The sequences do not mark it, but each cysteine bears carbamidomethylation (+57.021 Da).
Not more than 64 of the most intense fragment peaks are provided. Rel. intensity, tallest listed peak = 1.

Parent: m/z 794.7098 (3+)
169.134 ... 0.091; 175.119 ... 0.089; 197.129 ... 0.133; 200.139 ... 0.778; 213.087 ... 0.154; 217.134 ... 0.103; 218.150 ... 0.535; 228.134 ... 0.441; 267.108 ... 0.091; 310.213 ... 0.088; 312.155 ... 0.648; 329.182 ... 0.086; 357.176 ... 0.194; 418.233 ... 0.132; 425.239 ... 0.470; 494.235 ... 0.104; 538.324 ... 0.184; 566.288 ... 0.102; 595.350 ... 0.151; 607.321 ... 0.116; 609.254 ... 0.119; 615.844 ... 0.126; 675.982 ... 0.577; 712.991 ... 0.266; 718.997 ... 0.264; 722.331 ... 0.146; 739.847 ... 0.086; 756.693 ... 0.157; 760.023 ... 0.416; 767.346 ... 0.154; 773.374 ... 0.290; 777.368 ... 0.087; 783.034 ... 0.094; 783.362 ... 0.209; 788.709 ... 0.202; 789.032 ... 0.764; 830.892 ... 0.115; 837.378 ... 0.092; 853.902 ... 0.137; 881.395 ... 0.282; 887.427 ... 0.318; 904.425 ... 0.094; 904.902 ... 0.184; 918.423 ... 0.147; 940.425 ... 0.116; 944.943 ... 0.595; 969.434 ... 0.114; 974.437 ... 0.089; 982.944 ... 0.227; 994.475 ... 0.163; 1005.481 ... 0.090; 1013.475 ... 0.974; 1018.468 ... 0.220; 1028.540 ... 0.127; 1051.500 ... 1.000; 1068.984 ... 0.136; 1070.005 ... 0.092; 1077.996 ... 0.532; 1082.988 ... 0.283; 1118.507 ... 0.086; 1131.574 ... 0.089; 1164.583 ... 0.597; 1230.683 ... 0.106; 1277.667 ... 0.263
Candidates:
- NLEHDLDNIREQ(deam)VEEEAEAK (low)
- NLEHDLDN(deam)IREQVEEEAEAK (very low)
Too few site-determining ions to place the modification firmly.
Protein's organism: Psylliodes chrysocephalus
Peak annotations for the first candidate: y17++ (1013.48) | a2 (200.14) | prec-NH3+++ (789.03) | y16++ (944.94) | y17+++ (675.98) | y2 (218.15) | y18++ (1078.00) | b2 (228.13) | y15++ (887.43) | y13++ (773.37) | b18++ (1082.99) | y18+++ (719.00) | b16++ (982.94) | b17++ (1018.47) | prec-H2O+++ (788.71) | b3 (357.18) | y19+++ (756.69) | b15++ (918.42) | b14++ (853.90) | y18-H2O++ (1068.98) | y4 (418.23) | b5 (609.25) | y14++ (830.89) | b4 (494.24) | y8 (904.43) | b7 (837.38) | int EH (267.11) | b16-NH3++ (974.44) | a3 (329.18) | b12++ (739.85) | b19++ (1118.51)

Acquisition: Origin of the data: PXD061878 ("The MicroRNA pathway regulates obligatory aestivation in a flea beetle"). The sample is from Psylliodes chrysocephalus. Recorded for this sample: material: whole body, adult females (pool of 4). Protease: trypsin. Fragment spectra were generated by HCD and measured on Q Exactive.